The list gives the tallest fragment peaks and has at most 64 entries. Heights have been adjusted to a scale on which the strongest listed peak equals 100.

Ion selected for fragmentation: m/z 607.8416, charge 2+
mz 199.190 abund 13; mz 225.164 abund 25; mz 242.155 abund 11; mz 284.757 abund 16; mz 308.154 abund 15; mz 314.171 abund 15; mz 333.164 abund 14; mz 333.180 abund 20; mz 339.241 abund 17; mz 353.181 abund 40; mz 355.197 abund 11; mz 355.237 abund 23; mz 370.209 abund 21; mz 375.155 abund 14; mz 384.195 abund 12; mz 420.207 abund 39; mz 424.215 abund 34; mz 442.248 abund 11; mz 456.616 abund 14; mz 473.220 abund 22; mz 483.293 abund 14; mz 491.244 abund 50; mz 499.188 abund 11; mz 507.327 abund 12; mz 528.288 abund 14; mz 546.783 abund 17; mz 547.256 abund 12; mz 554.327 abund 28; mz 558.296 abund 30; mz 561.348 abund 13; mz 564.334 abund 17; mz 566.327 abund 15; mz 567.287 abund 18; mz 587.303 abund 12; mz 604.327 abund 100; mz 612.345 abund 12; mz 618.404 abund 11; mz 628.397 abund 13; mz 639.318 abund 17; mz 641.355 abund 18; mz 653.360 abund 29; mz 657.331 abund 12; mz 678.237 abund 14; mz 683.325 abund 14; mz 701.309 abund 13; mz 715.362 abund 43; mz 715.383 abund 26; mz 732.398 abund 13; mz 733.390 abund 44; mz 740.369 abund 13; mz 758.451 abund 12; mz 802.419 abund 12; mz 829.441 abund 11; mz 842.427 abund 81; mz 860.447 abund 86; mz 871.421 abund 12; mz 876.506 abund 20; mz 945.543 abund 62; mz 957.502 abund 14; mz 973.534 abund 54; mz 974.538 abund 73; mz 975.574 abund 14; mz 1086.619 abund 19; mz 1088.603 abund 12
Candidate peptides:
1. [Carbamidomethyl]-ALLQQIASEGK (very likely)
Modifications: carbamidomethylation on the N-terminus | Elemental formula: C52H91N15O18 | Calculated monoisotopic mass: 1213.6667 Da | Intensity explained: 38% | Cleavages seen: 8 of 10 | Measured neutral mass: 1213.669 Da | Stretches of unproven order: E9-K11
Assigned peaks:
m/z 333.180: y3
m/z 355.237: b3
m/z 370.209: LQQ internal
m/z 420.207: y4
m/z 483.293: b4
m/z 491.244: y5
m/z 587.303: y6-NH3
m/z 604.327: y6
m/z 715.362: y7-NH3
m/z 732.398: y7
m/z 842.427: y8-H2O
m/z 860.447: y8
m/z 973.534: y9
m/z 1086.619: y10

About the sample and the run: The sample was digested using trypsin. Data acquired on timsTOF Pro.